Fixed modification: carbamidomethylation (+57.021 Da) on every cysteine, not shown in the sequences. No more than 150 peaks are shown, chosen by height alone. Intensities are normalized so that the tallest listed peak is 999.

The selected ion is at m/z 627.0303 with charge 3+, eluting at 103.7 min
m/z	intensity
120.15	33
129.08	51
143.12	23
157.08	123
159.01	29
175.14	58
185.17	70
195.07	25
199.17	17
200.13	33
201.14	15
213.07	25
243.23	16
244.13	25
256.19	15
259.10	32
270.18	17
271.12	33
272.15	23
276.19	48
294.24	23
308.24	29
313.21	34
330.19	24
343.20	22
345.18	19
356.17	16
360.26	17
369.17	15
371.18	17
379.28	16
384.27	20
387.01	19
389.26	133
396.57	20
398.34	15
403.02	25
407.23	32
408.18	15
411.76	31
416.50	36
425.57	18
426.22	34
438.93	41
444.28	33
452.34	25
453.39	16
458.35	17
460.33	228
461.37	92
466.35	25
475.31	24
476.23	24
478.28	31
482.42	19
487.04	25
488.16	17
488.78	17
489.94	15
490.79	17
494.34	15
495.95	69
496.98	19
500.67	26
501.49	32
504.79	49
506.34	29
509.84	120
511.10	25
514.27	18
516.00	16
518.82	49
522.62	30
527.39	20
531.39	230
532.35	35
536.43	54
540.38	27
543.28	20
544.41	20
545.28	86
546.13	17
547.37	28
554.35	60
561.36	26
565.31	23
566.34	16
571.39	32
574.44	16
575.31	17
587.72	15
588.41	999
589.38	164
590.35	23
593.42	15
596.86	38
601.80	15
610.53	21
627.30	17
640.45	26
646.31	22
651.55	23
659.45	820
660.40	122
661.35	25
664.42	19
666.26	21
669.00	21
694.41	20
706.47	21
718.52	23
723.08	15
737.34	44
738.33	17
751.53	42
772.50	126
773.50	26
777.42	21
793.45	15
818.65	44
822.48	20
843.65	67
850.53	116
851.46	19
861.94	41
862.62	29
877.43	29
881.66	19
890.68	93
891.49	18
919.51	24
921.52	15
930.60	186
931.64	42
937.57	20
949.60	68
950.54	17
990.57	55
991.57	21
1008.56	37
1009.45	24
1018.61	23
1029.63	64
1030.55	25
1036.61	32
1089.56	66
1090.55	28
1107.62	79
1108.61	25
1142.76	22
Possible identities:
1. VGSSLVGHLVSAIAGAAITR (0.99)
Mods: none; Chemical formula: C82H143N25O25; Calculated mass: 1878.0687 Da; Error: +0.2 ppm; Matched intensity: 61%; Bonds covered: 17 of 19; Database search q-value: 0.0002; Source protein: Metallopeptidase TldD-related protein (N4G62_16195, A0ABU5LV29); Observed mass: 1878.069 Da; Residues whose order the peaks leave open: G2-S3, S4-L5
Ions assigned: 175.14 [y1+], 276.19 [y2+], 389.26 [y3+], 460.33 [y4+], 531.39 [y5+], 588.41 [y6+], 659.45 [y7+], 772.50 [y8+], 843.65 [y9+], 930.60 [y10+], 1029.63 [y11+], 1142.76 [y12+], 640.45 [y13++], 890.68 [y19++], 244.13 [b3+], 444.28 [b5+], 543.28 [b6+], 737.34 [b8+], 850.53 [b9+], 949.60 [b10+], 1036.61 [b11+], 1107.62 [b12+], 313.21 [b4-H2O+], 509.84 [b11-H2O++], 545.28 [b12-H2O++], 157.08 [b2+ or y1-H2O+], 461.37 [y4+ isotope], 532.35 [y5+ isotope], 589.38 [y6+ isotope], 660.40 [y7+ isotope], 738.33 [b8+ isotope], 773.50 [y8+ isotope], 851.46 [b9+ isotope], 931.64 [y10+ isotope], 950.54 [b10+ isotope], 1030.55 [y11+ isotope], 1108.61 [b12+ isotope]

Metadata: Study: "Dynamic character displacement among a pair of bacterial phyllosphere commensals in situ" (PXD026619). Species listed for the study: Rhizobium sp. Leaf68 and Sphingomonas sp. Leaf257. Cell pellets lysed in urea with sonication, reduced, alkylated, trypsin digested, C18 desalted; analysed by nanoUPLC on Orbitrap Fusion Tribrid, 3% ACN/0.1% FA resolubilization. Cleaved with trypsin. For these measurements the instrument was Orbitrap Fusion and fragmentation was done by HCD. MS2 resolution: low (0.5 m/z tolerance).